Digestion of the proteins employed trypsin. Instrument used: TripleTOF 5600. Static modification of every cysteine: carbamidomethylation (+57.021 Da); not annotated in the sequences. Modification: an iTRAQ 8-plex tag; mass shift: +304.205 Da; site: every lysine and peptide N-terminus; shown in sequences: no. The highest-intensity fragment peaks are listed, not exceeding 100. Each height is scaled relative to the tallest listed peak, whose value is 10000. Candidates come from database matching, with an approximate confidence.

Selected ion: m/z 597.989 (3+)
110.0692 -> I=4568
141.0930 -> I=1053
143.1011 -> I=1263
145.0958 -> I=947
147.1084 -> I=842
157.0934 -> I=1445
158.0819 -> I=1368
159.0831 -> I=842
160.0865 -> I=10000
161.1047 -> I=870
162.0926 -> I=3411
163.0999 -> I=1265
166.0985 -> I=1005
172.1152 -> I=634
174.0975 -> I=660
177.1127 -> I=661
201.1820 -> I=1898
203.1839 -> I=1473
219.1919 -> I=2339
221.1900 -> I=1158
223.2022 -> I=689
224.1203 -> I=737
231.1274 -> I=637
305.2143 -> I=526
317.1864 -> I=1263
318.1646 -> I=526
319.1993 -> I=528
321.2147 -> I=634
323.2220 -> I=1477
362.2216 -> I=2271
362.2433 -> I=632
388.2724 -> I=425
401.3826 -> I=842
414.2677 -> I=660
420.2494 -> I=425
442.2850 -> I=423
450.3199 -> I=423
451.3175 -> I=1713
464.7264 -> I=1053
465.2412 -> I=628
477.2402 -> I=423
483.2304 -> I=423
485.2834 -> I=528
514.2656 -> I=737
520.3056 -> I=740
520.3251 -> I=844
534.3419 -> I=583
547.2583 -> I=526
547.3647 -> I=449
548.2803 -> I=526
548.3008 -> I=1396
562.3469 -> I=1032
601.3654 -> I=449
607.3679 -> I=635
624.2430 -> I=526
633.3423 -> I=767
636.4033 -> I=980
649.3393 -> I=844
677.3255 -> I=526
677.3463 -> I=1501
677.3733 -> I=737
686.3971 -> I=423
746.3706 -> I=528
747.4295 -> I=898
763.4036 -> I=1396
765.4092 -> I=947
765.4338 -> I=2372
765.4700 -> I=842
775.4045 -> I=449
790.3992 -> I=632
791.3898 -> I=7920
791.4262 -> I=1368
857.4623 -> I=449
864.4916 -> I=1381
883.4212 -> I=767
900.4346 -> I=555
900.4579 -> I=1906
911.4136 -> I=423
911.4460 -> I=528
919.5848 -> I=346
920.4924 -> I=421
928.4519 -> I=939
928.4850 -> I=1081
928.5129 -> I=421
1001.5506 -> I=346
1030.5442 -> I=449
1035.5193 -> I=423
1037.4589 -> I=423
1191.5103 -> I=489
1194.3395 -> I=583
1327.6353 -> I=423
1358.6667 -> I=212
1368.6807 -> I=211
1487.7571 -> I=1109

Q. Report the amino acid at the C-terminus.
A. Lysine [K].

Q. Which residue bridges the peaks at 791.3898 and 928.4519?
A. Observed difference: 137.0621. Matching residue: histidine (H). Residue mass: 137.0589.

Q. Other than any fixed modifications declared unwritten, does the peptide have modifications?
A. No, none to report.

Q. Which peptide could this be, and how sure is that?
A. GWENHVEGQK (99%)

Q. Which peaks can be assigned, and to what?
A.
Imm-H	110.0692
y1	451.3175
b5++	464.7264
b6++	514.2656
a2	520.3251
b2	548.3008
y2-NH3	562.3469
y3	636.4033
b3	677.3463
y4-H2O	747.4295
y4	765.4338
b4	791.3898
y5	864.4916
a5	900.4579
b5-NH3	911.4460
b5	928.4519
y6	1001.5506